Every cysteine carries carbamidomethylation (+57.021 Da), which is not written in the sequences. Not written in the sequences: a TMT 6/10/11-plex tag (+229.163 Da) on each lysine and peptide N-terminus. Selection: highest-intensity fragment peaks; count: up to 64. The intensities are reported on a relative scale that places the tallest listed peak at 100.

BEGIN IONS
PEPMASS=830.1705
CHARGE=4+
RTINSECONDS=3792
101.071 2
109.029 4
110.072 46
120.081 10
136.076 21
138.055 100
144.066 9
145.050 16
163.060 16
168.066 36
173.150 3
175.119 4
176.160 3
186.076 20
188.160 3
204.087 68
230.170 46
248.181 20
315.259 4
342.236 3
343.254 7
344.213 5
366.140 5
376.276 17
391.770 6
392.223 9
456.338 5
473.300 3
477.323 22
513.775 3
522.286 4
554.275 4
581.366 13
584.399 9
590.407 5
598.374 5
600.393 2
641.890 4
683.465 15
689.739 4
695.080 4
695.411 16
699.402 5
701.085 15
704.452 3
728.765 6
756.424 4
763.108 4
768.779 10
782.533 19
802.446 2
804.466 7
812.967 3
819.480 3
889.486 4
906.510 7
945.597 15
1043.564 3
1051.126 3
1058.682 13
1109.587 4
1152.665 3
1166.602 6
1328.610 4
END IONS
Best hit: no reliable match

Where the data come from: Origin (species): Homo sapiens. Cross-sectional case-control study comparing the corneal stroma proteome of eyes with low versus high myopia, using lenticules removed during small incision lenticule extraction surgery. Nine eyes per group were pooled into three mixtures per group, labelled with TMT and analysed together in one multiplex split into fractions; key proteins were validated by PRM. Recorded for this sample: run type: fraction series; material: corneal stroma tissue (surgical lenticule); clinical group: myopia; tmt channels: low myopia (3 pools) and high myopia (3 pools); fraction: fraction 14. The peptides come from proteins digested with trypsin. Fragmentation by HCD; spectra measured on Q Exactive.